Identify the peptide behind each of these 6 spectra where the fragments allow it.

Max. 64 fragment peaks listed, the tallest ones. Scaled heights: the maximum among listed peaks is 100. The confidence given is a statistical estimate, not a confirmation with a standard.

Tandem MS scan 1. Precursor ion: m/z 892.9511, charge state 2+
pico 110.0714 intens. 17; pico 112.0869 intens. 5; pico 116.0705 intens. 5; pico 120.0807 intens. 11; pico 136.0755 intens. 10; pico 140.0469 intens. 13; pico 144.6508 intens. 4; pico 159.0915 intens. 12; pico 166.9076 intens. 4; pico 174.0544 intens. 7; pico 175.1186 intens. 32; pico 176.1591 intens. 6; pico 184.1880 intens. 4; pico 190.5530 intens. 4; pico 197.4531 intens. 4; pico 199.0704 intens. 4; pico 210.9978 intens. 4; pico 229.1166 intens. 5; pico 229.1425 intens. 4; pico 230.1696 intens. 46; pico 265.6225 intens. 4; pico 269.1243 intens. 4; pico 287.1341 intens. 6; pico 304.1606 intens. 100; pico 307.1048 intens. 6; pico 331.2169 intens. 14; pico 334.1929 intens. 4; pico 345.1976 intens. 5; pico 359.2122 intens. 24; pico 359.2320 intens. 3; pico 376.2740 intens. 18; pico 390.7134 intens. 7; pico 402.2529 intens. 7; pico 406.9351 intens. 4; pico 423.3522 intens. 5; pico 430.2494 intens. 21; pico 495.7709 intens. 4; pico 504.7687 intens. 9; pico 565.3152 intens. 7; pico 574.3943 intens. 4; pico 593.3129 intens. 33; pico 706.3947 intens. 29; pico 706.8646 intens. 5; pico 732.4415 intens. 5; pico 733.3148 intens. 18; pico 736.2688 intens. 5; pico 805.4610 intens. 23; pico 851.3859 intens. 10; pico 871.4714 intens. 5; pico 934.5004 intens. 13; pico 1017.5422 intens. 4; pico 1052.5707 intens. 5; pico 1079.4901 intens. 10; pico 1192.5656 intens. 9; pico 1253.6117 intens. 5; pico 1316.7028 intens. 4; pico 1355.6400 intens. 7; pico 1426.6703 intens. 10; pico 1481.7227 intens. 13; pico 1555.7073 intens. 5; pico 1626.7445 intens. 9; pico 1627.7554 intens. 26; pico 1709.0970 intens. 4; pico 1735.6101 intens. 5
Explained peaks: 112.0869 -> immonium R-NH3, 136.0755 -> immonium Y, 159.0915 -> immonium W, 175.1186 -> y1, 229.1166 -> VE internal, 230.1696 -> whole tag, 287.1341 -> y2-NH3, 304.1606 -> y2, 331.2169 -> a1, 359.2122 -> b1, 402.2529 -> a2, 430.2494 -> b2, 565.3152 -> a3, 593.3129 -> b3, 706.3947 -> b4, 733.3148 -> y5-NH3, 805.4610 -> b5, 851.3859 -> y6, 934.5004 -> b6, 1017.5422 -> b7-H2O, 1079.4901 -> y8, 1192.5656 -> y9, 1253.6117 -> b8, 1355.6400 -> y10, 1426.6703 -> y11, 1481.7227 -> b10
Likeliest peptide: [TMT6plex]-EAYIVETW[Dioxidation]IDER, fairly confident
Molecular formula: C77[13C]4H122N17[15N]O27
Cleavages seen: 9 of 11

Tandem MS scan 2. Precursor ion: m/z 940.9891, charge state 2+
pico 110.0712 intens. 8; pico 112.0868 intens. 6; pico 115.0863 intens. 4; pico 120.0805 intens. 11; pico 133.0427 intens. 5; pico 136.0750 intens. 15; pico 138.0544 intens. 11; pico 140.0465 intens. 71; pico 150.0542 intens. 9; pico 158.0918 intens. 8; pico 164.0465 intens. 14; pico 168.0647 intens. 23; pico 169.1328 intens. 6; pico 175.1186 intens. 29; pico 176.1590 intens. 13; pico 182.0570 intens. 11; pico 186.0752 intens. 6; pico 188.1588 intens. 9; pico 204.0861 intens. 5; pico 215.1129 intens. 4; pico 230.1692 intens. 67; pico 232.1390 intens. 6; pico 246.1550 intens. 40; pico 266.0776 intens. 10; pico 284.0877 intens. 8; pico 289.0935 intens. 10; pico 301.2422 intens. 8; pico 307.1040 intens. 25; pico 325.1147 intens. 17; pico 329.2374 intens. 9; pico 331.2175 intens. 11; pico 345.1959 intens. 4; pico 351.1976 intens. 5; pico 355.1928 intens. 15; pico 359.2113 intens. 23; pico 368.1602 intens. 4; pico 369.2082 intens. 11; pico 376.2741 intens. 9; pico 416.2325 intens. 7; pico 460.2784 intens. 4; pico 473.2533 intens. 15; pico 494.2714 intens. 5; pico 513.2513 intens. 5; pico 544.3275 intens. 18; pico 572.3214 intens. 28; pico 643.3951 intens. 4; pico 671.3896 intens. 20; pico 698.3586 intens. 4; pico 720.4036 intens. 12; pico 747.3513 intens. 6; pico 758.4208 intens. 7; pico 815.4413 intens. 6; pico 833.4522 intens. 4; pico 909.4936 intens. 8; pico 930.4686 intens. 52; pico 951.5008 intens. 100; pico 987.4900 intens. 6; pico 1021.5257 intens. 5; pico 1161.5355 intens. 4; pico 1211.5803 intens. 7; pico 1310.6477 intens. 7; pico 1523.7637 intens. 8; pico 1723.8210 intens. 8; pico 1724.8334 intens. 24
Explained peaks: 112.0868 -> immonium R-NH3, 120.0805 -> immonium F, 136.0750 -> immonium Y, 158.0918 -> y1-NH3, 175.1186 -> y1, 215.1129 -> y2-NH3, 230.1692 -> whole tag, 232.1390 -> y2, 331.2175 -> a1, 359.2113 -> b1, 368.1602 -> GFY internal, 416.2325 -> b2, 473.2533 -> b3, 494.2714 -> y4, 544.3275 -> a4, 572.3214 -> b4, 643.3951 -> a5, 671.3896 -> b5, 698.3586 -> y6, 758.4208 -> b6, 815.4413 -> b7, 930.4686 -> b8, 951.5008 -> y9, 987.4900 -> b9
Likeliest peptide: [TMT6plex]-EGGVVSGN[Deamidated]GPVGFYVGR, confident
Molecular formula: C81[13C]4H130N21[15N]O26
Cleavages seen: 13 of 16

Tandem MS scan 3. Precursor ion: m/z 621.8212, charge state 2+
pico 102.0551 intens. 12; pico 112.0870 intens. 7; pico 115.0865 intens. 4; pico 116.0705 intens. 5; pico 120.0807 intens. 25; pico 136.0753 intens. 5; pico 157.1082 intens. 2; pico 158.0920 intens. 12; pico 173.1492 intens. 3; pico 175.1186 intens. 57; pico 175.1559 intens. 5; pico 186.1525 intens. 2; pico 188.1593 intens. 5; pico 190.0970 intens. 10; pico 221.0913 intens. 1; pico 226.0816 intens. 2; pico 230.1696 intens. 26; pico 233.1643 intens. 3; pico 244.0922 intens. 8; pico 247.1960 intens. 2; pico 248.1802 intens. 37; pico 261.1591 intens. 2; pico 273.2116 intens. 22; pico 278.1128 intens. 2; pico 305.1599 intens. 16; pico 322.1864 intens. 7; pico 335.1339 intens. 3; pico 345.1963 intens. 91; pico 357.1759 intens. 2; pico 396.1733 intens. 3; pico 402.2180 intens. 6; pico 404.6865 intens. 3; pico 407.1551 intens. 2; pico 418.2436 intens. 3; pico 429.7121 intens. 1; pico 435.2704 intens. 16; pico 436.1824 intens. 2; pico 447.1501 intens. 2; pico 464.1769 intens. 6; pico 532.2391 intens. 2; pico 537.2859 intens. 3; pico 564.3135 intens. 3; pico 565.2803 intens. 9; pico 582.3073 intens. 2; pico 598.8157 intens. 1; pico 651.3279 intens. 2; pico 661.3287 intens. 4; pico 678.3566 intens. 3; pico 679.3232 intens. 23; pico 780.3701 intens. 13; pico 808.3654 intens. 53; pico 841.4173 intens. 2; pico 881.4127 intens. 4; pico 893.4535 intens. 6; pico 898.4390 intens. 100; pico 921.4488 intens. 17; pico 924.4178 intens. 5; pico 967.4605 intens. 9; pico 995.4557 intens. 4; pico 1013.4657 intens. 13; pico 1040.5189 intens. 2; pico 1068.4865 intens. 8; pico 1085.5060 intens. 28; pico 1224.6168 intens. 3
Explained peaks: 102.0551 -> immonium E, 112.0870 -> immonium R-NH3, 120.0807 -> immonium F, 136.0753 -> immonium Y, 157.1082 -> y1-H2O, 158.0920 -> y1-NH3, 175.1186 -> y1, 221.0913 -> GY internal, 226.0816 -> NE-H2O internal, 230.1696 -> whole tag, 233.1643 -> IF-CO internal, 244.0922 -> NE internal, 261.1591 -> IF internal, 278.1128 -> YN internal, 305.1599 -> y2-NH3, 322.1864 -> y2, 335.1339 -> GYN internal, 345.1963 -> b1, 357.1759 -> NEI internal, 402.2180 -> b2, 407.1551 -> YNE internal, 418.2436 -> y3-NH3, 435.2704 -> y3, 464.1769 -> GYNE internal, 537.2859 -> a3, 564.3135 -> y4, 565.2803 -> b3, 651.3279 -> a4, 661.3287 -> y5-NH3, 678.3566 -> y5, 679.3232 -> b4, 780.3701 -> a5, 808.3654 -> b5, 841.4173 -> y6, 881.4127 -> y7-NH3, 893.4535 -> a6, 898.4390 -> y7, 921.4488 -> b6
Likeliest peptide: [TMT6plex]-DGYNEIFR, confident
Molecular formula: C53[13C]4H84N13[15N]O17
Cleavages seen: 7 of 7

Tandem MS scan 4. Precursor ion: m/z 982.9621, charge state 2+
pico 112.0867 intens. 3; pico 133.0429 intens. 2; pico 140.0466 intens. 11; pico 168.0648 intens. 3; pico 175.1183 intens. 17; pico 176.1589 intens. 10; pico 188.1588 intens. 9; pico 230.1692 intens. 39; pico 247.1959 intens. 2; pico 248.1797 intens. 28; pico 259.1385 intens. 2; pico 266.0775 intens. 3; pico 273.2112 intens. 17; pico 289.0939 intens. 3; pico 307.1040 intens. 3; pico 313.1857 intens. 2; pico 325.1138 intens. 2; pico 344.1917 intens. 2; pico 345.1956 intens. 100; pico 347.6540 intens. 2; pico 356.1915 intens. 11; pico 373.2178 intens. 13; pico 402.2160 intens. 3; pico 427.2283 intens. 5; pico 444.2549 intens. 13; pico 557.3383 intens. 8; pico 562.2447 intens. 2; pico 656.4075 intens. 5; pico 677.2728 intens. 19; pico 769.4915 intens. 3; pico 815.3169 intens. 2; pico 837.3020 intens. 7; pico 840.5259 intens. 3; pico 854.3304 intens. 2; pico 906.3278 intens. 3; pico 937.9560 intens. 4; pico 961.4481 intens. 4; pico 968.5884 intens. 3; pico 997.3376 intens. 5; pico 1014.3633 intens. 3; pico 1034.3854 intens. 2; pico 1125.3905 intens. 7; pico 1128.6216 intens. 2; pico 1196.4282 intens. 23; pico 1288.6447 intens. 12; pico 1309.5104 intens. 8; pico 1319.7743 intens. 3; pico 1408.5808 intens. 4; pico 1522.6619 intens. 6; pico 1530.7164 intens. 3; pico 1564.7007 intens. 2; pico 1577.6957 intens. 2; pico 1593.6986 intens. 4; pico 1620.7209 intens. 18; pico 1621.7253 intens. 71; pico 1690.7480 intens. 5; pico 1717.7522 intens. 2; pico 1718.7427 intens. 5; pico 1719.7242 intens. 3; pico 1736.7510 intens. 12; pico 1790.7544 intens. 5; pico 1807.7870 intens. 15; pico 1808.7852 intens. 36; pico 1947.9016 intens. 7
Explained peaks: 112.0867 -> immonium R-NH3, 133.0429 -> immonium C(cam), 175.1183 -> y1, 230.1692 -> whole tag, 259.1385 -> y2-NH3, 289.0939 -> C[Carbamidomethyl]Q internal, 313.1857 -> QAL internal, 345.1956 -> b1, 356.1915 -> y3-NH3, 373.2178 -> y3, 402.2160 -> b2, 427.2283 -> y4-NH3, 444.2549 -> y4, 557.3383 -> y5, 562.2447 -> b3, 656.4075 -> y6, 677.2728 -> b4, 769.4915 -> y7, 837.3020 -> b5, 840.5259 -> y8, 968.5884 -> y9, 997.3376 -> b6, 1125.3905 -> b7, 1128.6216 -> y10, 1196.4282 -> b8, 1288.6447 -> y11, 1309.5104 -> b9, 1408.5808 -> b10, 1620.7209 -> y14
Likeliest peptide: [TMT6plex]-N[Deamidated]GC[Carbamidomethyl]DC[Carbamidomethyl]C[Carbamidomethyl]QALVLAPTR, confident
Molecular formula: C76[13C]4H134N23[15N]O27S3
Cleavages seen: 13 of 14

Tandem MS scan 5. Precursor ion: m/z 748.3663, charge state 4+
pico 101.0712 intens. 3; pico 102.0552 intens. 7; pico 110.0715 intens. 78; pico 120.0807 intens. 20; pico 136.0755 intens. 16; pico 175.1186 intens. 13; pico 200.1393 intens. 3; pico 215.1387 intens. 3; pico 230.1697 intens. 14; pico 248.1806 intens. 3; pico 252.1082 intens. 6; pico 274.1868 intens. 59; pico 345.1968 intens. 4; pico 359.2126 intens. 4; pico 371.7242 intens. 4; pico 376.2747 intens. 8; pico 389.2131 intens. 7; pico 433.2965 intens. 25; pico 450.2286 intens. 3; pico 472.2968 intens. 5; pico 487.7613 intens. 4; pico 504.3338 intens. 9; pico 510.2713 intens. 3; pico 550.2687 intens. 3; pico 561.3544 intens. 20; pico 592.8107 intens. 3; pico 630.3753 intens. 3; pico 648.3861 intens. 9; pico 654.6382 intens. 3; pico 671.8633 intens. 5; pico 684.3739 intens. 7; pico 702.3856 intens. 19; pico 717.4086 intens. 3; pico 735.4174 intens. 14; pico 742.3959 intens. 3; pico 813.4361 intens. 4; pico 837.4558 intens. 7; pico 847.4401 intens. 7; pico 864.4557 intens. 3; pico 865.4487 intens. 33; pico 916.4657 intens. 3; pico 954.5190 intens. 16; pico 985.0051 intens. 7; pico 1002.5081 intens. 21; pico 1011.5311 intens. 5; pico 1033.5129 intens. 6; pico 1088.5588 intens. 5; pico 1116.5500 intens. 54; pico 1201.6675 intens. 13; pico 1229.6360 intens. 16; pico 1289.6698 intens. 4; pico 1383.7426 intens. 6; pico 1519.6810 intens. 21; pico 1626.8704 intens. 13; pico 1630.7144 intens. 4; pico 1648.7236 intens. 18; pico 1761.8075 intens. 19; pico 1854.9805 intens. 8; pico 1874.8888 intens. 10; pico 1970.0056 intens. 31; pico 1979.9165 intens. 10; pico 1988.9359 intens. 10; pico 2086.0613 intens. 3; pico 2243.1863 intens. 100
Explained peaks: 101.0712 -> immonium Q, 102.0552 -> immonium E, 110.0715 -> immonium H, 120.0807 -> immonium F, 136.0755 -> immonium Y, 230.1697 -> whole tag, 252.1082 -> HN internal, 359.2126 -> b1, 376.2747 -> y1, 433.2965 -> y2, 472.2968 -> b2, 504.3338 -> y3, 550.2687 -> b7-NH3++, 561.3544 -> y4, 630.3753 -> y5-H2O, 648.3861 -> y5, 671.8633 -> b9++, 684.3739 -> b4-H2O, 702.3856 -> b4, 717.4086 -> y6-H2O, 735.4174 -> y6, 837.4558 -> a5, 847.4401 -> b5-H2O, 864.4557 -> y7, 865.4487 -> b5, 1002.5081 -> b6, 1011.5311 -> y8, 1088.5588 -> a7, 1116.5500 -> b7, 1229.6360 -> b8, 1519.6810 -> y13, 1630.7144 -> y14-H2O, 1648.7236 -> y14, 1761.8075 -> y15, 1874.8888 -> y16, 1979.9165 -> b15, 1988.9359 -> y17
Likeliest peptide: [TMT6plex]-EIETYHNLLEGGQEDFESSGAGK[TMT6plex] + a sodium ion in place of a proton (+21.982 Da) (site open), fairly confident

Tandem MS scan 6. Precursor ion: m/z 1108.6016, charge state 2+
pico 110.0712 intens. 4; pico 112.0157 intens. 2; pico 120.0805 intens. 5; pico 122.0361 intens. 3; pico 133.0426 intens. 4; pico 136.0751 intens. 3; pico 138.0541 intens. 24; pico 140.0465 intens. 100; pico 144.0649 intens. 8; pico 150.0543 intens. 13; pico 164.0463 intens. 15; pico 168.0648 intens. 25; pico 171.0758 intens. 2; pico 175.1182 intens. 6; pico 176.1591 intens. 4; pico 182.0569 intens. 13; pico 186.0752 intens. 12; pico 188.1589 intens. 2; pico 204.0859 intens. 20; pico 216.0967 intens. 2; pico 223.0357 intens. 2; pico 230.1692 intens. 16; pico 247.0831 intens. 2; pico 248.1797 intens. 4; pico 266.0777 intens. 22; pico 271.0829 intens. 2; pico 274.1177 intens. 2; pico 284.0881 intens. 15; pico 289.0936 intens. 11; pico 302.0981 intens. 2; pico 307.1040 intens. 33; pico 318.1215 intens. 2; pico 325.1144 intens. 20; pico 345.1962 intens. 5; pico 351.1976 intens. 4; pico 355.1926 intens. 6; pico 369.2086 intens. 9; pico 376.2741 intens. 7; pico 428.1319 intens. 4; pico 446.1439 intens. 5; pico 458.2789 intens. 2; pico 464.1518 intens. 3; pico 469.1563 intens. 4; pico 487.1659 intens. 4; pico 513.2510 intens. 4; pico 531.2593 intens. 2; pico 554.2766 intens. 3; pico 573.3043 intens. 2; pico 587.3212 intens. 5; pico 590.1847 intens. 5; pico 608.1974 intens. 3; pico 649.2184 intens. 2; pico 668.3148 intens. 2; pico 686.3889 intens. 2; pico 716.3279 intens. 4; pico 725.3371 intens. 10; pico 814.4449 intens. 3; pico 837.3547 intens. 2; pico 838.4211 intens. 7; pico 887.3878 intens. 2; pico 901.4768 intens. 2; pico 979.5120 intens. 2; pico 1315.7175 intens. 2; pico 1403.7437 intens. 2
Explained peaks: 230.1692 -> whole tag, 345.1962 -> b1, 376.2741 -> y1, 458.2789 -> b2, 587.3212 -> b3, 686.3889 -> b4, 814.4449 -> b5, 901.4768 -> b6, 1315.7175 -> y10
Likeliest peptide: [TMT6plex]-DIEVQSPPDDTITSLK[TMT6plex], leaning

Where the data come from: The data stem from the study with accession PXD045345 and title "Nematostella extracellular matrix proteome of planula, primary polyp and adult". The biological source of the sample is Nematostella vectensis. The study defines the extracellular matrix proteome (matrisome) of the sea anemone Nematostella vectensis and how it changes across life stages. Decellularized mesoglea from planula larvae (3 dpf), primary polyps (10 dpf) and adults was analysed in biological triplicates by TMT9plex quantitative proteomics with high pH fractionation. The protease used was trypsin. Mass spectrometer used: Q Exactive.